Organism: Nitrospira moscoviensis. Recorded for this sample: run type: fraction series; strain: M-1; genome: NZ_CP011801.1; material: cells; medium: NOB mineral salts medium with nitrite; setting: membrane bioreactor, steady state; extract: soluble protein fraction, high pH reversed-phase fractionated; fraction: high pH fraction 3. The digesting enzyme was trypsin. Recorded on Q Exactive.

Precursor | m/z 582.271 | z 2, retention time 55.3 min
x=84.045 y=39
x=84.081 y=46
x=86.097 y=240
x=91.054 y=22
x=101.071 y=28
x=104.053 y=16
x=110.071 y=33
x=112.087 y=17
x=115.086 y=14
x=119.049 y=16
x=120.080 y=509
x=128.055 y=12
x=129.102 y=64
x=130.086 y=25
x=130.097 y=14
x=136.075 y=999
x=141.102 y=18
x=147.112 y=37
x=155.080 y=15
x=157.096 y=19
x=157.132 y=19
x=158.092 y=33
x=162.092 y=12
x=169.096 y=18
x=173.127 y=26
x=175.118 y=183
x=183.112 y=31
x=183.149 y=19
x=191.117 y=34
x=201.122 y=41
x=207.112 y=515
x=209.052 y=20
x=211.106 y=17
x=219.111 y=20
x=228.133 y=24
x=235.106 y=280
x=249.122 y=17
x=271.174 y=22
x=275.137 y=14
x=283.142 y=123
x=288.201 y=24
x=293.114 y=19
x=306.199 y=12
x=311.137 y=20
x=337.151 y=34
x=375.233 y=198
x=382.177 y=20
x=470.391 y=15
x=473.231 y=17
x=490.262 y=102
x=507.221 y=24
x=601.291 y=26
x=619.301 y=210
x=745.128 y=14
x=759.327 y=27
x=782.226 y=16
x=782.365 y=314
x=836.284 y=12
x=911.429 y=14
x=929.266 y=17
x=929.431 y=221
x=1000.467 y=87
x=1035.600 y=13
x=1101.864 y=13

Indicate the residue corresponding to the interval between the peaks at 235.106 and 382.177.
A difference of 147.071 is observed; it matches phenylalanine (F), residue mass 147.068.

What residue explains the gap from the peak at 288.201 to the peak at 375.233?
That is a gap of 87.032, so it matches serine (S) (residue mass 87.032).

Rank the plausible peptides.
YAFYEDSLR
Conf.: firm, 99%
Competing matches: none

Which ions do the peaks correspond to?
ion	m/z
y1	175.118
y2	288.201
y3	375.233
y4	490.262
y5	619.301
y6	782.365
y7	929.431
y8	1000.467
b2	235.106
b3	382.177
y1-NH3	158.092
y2-NH3	271.174
y4-NH3	473.231
y5-H2O	601.291
y7-H2O	911.429
a2	207.112
int. SL-CO	173.127
int. SL-H2O	183.112
int. AF-CO	191.117
int. SL	201.122
int. AF	219.111
int. FY-CO	283.142
int. YE	293.114
int. FY	311.137
imm. E-H2O	84.045
imm. L/I	86.097
imm. R-NH3	112.087
imm. F	120.080
imm. Y	136.075

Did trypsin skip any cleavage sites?
No, none.